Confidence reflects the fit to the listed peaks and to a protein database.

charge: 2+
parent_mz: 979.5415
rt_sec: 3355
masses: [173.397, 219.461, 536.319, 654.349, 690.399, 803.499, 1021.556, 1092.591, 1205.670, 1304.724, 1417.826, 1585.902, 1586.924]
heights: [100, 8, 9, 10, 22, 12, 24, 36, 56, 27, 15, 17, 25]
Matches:
  DGLSPALVLAW(diox)LPYVVGR (possible)
Measured neutral mass: 1957.068 Da
Explained peaks:
  1205.670 y10
  1092.591 y9
  1304.724 y11
  1021.556 y8
  690.399 y6
  1585.902 y14
  1417.826 y12
  654.349 b7

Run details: Sample from Ferrimicrobium acidiphilum DSM 19497. Sample details: run type: fraction series; strain: DSM 19497; material: cells; fraction: basic reverse phase fraction 09. Protease used: trypsin. Spectra were recorded on Orbitrap Fusion using HCD fragmentation.